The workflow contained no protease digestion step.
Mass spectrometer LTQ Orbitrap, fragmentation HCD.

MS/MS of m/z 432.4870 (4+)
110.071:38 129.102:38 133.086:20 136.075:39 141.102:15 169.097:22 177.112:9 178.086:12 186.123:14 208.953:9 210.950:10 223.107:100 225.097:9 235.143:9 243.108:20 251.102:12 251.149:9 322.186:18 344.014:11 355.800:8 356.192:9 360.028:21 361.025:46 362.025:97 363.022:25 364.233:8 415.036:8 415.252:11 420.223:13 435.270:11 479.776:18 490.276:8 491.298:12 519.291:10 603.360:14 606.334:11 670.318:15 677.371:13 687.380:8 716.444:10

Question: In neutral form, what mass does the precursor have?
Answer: (m/z − 1.00728) × 4 = 1725.919 Da.

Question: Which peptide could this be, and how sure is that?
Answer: SYAGKYVPAIAHLIHS, 99%

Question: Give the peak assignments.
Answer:
* 243.108 = y2
* 356.192 = y3
* 235.143 = y4^2
* 606.334 = y5
* 677.371 = y6
* 479.776 = y9^2
* 251.102 = b2
* 670.318 = b6
* 420.223 = b12^3
* 225.097 = y2-18
* 223.107 = a2
* 322.186 = IAH internal
* 364.233 = HLI internal
* 435.270 = IAHL internal
* 490.276 = PAIAH internal
* 603.360 = PAIAHL internal
* 110.071 = imm(H)
* 136.075 = imm(Y)